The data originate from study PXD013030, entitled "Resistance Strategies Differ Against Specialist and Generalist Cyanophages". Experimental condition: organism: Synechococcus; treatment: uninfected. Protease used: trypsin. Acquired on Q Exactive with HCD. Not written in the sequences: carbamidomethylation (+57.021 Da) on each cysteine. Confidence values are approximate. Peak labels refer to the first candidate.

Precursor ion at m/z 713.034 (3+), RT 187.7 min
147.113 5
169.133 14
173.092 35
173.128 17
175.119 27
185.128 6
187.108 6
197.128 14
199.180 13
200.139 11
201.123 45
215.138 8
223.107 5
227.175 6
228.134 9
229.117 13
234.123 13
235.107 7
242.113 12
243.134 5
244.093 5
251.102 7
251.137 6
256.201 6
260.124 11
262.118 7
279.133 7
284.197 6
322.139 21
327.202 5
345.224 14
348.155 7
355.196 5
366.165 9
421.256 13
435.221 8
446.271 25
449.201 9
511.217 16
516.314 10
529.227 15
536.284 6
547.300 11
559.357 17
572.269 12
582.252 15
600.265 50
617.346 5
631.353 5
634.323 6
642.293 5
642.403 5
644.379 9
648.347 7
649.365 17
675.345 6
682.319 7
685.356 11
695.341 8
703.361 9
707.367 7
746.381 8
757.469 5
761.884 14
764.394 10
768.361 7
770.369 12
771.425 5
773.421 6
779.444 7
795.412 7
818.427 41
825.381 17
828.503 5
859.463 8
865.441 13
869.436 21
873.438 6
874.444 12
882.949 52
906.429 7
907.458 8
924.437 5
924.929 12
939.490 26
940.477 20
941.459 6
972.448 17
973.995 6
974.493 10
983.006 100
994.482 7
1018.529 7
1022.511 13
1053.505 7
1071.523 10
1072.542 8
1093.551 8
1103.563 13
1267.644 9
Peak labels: 175.12 y1 +R; 421.26 y3 +FV; 536.28 y4 +D; 649.37 y5 +L; 764.39 y6 +D; 865.44 y7 +T; 994.48 y8 +E; 761.88 y12^2+; 818.43 y13^2+ +I; 882.95 y14^2+ +E; 939.49 y15^2+ +L; 983.01 y16^2+ +S; 1018.53 y17^2+ +A; 173.09 b2 +TA; 260.12 b3 +S; 631.35 y5-H2O; 746.38 y6-H2O; 874.44 y14-NH3^2+; 974.00 y16-H2O^2+; 974.49 y16-NH3^2+; 242.11 b3-H2O; 355.20 b4-H2O
Top hit: TASLEIRPFQETDLDFVR (very strong)
Modifications: none
Chemical formula: C95H149N25O31
Share of listed intensity explained: 35%
Backbone bonds with an ion: 13 of 17
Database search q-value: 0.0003
Order taken from the database: R7-Q10, F16-V17